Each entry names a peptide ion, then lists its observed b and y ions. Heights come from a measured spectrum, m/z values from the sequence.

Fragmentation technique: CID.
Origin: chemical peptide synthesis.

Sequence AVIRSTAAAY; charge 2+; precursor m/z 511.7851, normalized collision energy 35
```
852.457 = 900 <y8>
841.489 = 9999 <b9>
770.452 = 4099 <b8>
739.373 = 300 <y7>
699.415 = 1500 <b7>
628.378 = 800 <b6>
583.272 = 200 <y6>
527.330 = 100 <b5>
496.240 = 100 <y5>
440.298 = 500 <b4>
426.732 = 400 <y8++>
421.248 = 6801 <b9++>
395.193 = 500 <y4>
385.730 = 700 <b8++>
324.155 = 600 <y3>
253.118 = 1899 <y2>
182.081 = 2900 <y1>
171.113 = 100 <b2>
```

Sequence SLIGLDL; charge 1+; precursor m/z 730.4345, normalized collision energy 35
```
599.340 = 9999 <b6>
530.318 = 6801 <y5>
484.313 = 8398 <b5>
417.234 = 1899 <y4>
371.229 = 2600 <b4>
360.213 = 200 <y3>
314.207 = 1000 <b3>
247.129 = 700 <y2>
```

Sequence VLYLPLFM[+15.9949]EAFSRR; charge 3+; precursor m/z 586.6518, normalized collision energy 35
```
829.940 = 400 <y13++>
773.398 = 9999 <y12++>
691.866 = 900 <y11++>
636.358 = 1000 <y5>
635.324 = 1200 <y10++>
489.307 = 200 <b4>
376.223 = 300 <b3>
213.160 = 500 <b2>
```

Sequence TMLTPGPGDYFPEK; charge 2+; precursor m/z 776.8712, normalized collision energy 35
```
1406.630 = 100 <b13>
1320.647 = 300 <y12>
1207.563 = 1300 <y11>
1180.534 = 1200 <b11>
1106.515 = 9999 <y10>
1033.466 = 200 <b10>
1009.463 = 600 <y9>
952.441 = 400 <y8>
870.403 = 200 <b9>
755.376 = 100 <b8>
683.340 = 400 <y5>
660.827 = 1000 <y12++>
604.285 = 1600 <y11++>
601.301 = 200 <b6>
553.761 = 2400 <y10++>
520.277 = 200 <y4>
447.227 = 2199 <b4>
373.208 = 800 <y3>
346.180 = 500 <b3>
233.095 = 400 <b2>
```

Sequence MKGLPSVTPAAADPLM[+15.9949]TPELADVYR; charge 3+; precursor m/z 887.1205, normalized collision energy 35
```
1697.860 = 200 <b17>
1535.741 = 300 <y13>
1449.777 = 700 <b15>
1420.714 = 1400 <y12>
1323.661 = 400 <y11>
1243.121 = 800 <b24++>
1239.640 = 6201 <b13>
1210.577 = 2600 <y10>
1200.609 = 500 <y23++>
1172.099 = 500 <y22++>
1161.590 = 1000 <b23++>
1124.613 = 1500 <b12>
1115.557 = 2500 <y21++>
1112.055 = 600 <b22++>
1067.030 = 400 <y20++>
1063.542 = 3701 <y9>
1054.542 = 1300 <b21++>
1053.576 = 1100 <b11>
1023.514 = 400 <y19++>
1019.023 = 600 <b20++>
982.539 = 1500 <b10>
973.980 = 2800 <y18++>
962.494 = 7099 <y8>
923.456 = 4799 <y17++>
911.502 = 100 <b9>
897.960 = 200 <b18++>
874.930 = 500 <y16++>
865.441 = 3601 <y7>
849.434 = 4199 <b17++>
839.411 = 300 <y15++>
814.449 = 3701 <b8>
803.893 = 1000 <y14++>
798.910 = 1500 <b16++>
768.374 = 2500 <y13++>
736.399 = 1200 <y6>
725.392 = 1200 <b15++>
713.401 = 2800 <b7>
710.861 = 9999 <y12++>
668.850 = 500 <b14++>
662.334 = 300 <y11++>
623.315 = 1000 <y5>
620.324 = 700 <b13++>
614.333 = 100 <b6>
605.792 = 200 <y10++>
562.810 = 100 <b12++>
552.278 = 900 <y4>
532.275 = 700 <y9++>
527.301 = 700 <b5>
491.773 = 200 <b10++>
481.751 = 1300 <y8++>
456.255 = 200 <b9++>
437.251 = 700 <y3>
430.248 = 600 <b4>
338.182 = 400 <y2>
```

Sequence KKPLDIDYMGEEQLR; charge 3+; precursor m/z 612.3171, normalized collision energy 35
```
1140.499 = 200 <y9>
1104.576 = 300 <b9>
1025.472 = 800 <y8>
973.535 = 1000 <b8>
862.409 = 2700 <y7>
853.925 = 1000 <y14++>
830.916 = 2199 <b14++>
810.472 = 1400 <b7>
789.877 = 1400 <y13++>
774.374 = 1300 <b13++>
741.351 = 100 <y12++>
731.368 = 9999 <y6>
710.345 = 1600 <b12++>
695.445 = 1000 <b6>
684.809 = 200 <y11++>
674.347 = 1400 <y5>
645.824 = 2199 <b11++>
627.295 = 200 <y10++>
582.361 = 1100 <b5>
581.302 = 1800 <b10++>
570.753 = 400 <y9++>
552.792 = 8398 <b9++>
545.304 = 2099 <y4>
513.240 = 1100 <y8++>
487.271 = 1800 <b8++>
467.334 = 400 <b4>
431.708 = 1400 <y7++>
416.262 = 1100 <y3>
405.740 = 900 <b7++>
366.188 = 400 <y6++>
354.250 = 200 <b3>
348.226 = 300 <b6++>
288.203 = 500 <y2>
273.156 = 200 <y4++>
257.197 = 200 <b2>
175.119 = 200 <y1>
```